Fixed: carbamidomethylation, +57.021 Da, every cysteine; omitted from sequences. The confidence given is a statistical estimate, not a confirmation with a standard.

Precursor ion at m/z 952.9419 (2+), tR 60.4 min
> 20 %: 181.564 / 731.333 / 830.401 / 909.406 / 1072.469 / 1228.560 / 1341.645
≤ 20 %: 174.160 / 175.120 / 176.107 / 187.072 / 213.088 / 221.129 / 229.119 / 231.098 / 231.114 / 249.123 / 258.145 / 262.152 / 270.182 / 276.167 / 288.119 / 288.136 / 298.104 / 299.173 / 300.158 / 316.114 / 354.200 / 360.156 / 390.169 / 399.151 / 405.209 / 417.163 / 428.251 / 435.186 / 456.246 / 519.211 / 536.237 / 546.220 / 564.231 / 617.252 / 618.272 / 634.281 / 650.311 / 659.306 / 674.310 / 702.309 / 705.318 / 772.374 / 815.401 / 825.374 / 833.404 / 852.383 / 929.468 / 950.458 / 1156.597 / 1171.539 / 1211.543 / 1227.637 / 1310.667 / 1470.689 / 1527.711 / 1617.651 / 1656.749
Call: FTEGEIGVYGFANDETR, 99%
Explained intensity: 69%; Cleavages seen: 14 of 16; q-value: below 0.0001; Protein match: AP-1 accessory protein LAA1 (LAA1, P39526); Location: 275-291; Protein's organism: Saccharomyces cerevisiae; Neutral mass: 1903.869 Da; Order not shown by the fragments: F1-T2, N13-D14
What each peak is:
mz,ion
1228.560,y11
1072.469,y9
909.406,y8
1341.645,y12
276.167,y2
1171.539,y10
705.318,y6
1527.711,y14
405.209,y3
231.114,b2-H2O
175.120,y1
316.114,int(EGE)
231.098,int(TE)
221.129,a2
564.231,b5
298.104,int(EGE-H2O)
417.163,int(TEGE)
852.383,y7
249.123,b2
360.156,b3-H2O
1656.749,y15
546.220,b5-H2O
187.072,int(EG)
815.401,b8-H2O
435.186,b4
288.119,int(TEG)
213.088,int(TE-H2O)
536.237,a5
634.281,y5
833.404,b8
1470.689,y13
617.252,y5-NH3
659.306,b6-H2O
270.182,int(IGV)
300.158,int(GEI)
1211.543,y11-NH3

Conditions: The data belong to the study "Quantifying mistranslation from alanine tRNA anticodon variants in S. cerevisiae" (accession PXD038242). Sample origin: Saccharomyces cerevisiae. Sample conditions: material: cells; medium: medium lacking leucine and uracil. Protein digestion was performed with trypsin. Recorded with HCD fragmentation (instrument: Orbitrap Eclipse).